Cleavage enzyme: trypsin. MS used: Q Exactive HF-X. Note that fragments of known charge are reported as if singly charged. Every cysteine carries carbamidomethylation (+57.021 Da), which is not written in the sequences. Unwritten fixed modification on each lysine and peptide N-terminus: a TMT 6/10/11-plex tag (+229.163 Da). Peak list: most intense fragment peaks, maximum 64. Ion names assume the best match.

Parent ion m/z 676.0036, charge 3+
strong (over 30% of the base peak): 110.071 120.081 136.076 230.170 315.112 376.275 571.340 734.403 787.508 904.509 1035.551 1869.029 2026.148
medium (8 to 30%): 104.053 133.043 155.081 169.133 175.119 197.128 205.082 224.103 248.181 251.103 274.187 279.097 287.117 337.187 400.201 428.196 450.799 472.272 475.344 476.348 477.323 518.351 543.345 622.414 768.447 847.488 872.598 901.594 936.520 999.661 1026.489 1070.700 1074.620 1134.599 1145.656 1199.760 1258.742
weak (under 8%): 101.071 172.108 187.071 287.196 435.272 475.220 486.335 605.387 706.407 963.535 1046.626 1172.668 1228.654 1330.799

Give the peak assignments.
  205.082 y2
  472.272 b3
  571.340 b4
  734.403 b5
  847.488 b6
  904.509 b7
  1035.551 b8
  187.071 y2-H2O
  543.345 a4
  706.407 a5
  315.112 int. PGC
  428.196 int. PGCL
  475.220 int. PVYD
  101.071 immonium Q
  104.053 immonium M
  133.043 immonium C(cam)
  136.076 immonium Y
  230.170 intact tag

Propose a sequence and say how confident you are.
GQGVYLGMPGCLPVYDA (0.99)

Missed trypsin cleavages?
Zero missed sites.

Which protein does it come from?
Endoplasmic reticulum resident protein 29 (ERP29, P30040), residues 147 to 163.

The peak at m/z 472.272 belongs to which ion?
m/z 472.272 = b3; the first 3 residues (GQG), charge 1+.

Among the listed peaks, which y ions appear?
y2.